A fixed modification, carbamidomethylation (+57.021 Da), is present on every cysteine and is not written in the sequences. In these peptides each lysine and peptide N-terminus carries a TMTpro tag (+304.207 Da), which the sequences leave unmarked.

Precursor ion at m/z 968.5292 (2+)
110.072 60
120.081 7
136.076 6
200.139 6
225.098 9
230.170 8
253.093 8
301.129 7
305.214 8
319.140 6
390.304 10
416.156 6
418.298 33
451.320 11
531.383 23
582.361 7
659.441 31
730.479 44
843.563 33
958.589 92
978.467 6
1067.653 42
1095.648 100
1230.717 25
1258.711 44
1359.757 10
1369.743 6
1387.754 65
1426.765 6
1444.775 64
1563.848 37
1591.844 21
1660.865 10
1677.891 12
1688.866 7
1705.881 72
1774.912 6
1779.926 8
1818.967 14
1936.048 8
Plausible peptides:
* LIQAIDHYEGFNLV - very strong, 99%
Modified residues: only the fixed ones
Elemental formula: C84[13C]7H139N19[15N]2O25
Error: +0.6 ppm
Cleavages seen: 13 of 13
Protein's organism: Python bivittatus
Order not fixed by the main ion series: none
Fragment assignments:
110.07 → imm. H
120.08 → imm. F
136.08 → imm. Y
225.10 → internal DH-CO
253.09 → internal DH
301.13 → internal HY
305.21 → intact tag
319.14 → internal GFN
390.30 → a1
416.16 → internal DHY
418.30 → b1
531.38 → b2
659.44 → b3
730.48 → b4
843.56 → b5
958.59 → b6
978.47 → y8
1067.65 → a7
1095.65 → b7
1230.72 → a8
1258.71 → b8
1359.76 → a9
1369.74 → b9-H2O
1387.75 → b9
1426.77 → b10-H2O
1444.78 → b10
1563.85 → a11
1591.84 → b11
1677.89 → a12
1688.87 → b12-NH3
1705.88 → b12
1818.97 → b13
1936.05 → precursor

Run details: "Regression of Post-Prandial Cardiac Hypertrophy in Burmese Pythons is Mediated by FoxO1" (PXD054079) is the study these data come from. organism=Python bivittatus. Sample conditions: material: heart ventricle tissue; mixed: pooled feeding timepoints (TMT multiplex). Proteolysis: trypsin. Instrument of acquisition: Q Exactive HF-X. Fragment m/z values are singly charged equivalents where a charge could be assigned, and as recorded otherwise.